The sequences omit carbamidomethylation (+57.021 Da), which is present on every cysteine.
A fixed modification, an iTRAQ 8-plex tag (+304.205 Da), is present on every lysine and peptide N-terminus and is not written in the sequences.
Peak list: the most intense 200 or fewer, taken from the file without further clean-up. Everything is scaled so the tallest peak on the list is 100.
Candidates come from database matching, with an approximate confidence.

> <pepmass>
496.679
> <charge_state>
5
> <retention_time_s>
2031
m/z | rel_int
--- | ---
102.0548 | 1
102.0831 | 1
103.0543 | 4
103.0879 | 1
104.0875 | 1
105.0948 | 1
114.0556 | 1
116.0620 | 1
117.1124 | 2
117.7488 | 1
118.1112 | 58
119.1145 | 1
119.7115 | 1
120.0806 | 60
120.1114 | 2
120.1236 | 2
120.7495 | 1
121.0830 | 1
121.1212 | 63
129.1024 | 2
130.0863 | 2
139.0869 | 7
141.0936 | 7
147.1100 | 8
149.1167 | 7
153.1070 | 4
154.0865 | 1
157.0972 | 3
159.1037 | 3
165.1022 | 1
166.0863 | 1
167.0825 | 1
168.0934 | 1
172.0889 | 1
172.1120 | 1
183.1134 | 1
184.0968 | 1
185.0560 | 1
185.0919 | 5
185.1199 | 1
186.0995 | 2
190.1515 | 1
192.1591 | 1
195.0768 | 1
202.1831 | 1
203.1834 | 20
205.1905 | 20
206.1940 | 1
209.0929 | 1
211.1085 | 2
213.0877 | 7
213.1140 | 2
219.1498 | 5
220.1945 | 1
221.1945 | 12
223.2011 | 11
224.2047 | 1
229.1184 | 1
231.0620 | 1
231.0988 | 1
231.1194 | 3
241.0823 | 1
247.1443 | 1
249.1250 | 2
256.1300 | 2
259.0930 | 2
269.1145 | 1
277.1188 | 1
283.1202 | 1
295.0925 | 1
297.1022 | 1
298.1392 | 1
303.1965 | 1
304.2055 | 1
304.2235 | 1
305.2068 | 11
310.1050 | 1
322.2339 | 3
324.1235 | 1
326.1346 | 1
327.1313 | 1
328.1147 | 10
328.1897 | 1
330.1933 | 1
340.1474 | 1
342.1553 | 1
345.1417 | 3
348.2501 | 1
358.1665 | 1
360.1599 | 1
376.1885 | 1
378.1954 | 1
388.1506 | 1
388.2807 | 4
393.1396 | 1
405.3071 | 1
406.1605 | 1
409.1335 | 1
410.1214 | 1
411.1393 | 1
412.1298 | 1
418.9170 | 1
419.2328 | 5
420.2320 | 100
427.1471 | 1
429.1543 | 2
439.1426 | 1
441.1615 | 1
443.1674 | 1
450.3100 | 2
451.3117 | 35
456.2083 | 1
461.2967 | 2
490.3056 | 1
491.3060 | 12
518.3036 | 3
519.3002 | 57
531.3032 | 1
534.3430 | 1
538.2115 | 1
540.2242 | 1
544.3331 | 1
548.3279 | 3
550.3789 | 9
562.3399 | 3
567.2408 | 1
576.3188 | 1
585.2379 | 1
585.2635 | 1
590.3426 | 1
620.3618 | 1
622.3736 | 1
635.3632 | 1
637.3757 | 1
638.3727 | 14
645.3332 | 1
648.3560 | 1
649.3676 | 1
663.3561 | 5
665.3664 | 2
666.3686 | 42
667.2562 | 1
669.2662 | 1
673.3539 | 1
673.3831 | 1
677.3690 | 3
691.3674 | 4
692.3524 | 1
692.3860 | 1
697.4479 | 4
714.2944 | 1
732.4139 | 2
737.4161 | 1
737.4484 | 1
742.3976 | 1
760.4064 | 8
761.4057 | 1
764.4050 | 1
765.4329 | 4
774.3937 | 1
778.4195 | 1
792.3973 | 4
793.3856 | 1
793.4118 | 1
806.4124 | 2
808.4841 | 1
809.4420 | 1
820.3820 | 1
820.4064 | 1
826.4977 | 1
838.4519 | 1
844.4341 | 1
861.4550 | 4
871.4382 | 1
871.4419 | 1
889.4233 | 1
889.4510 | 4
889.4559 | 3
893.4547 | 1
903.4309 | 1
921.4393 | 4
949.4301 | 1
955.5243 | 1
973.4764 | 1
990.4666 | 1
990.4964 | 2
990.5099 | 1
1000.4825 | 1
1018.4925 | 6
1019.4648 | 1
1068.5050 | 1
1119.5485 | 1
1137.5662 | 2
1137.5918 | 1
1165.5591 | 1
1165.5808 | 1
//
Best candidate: DVFVPDDKEEFVK (confidence 0.99)
Elemental formula: C93[13C]21H179N24[15N]3O33
Calculated monoisotopic mass: 2478.3774 Da
Intensity explained: 56%
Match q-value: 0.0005
Order not fixed by the main ion series: D6-K8
Ions assigned: 102.0548 is immonium E, 117.1124 is tag reporter, 118.1112 is tag reporter, 119.1145 is tag reporter, 120.1114 is tag reporter, 121.1212 is tag reporter, 305.2068 is whole tag, 420.2320 is b1, 451.3117 is y1, 491.3060 is a2, 519.3002 is b2, 544.3331 is int KE-18, 548.3279 is int DK, 550.3789 is y2, 562.3399 is int KE, 638.3727 is a3, 648.3560 is b3-18, 663.3561 is int DDK, 666.3686 is b3, 677.3690 is int DKE, 697.4479 is y3, 760.4064 is int PDDK, 761.4057 is int PDDK isotope, 765.4329 is b4, 792.3973 is int DDKE, 806.4124 is int DKEE, 808.4841 is y4-18, 809.4420 is y8(2+), 838.4519 is int KEEF, 955.5243 is y5

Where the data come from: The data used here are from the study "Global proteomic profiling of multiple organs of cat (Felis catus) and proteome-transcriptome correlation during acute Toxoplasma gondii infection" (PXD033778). The sample was sourced from Felis catus. Digestion was done with trypsin. The experiment used TripleTOF 5600 as its mass spectrometer.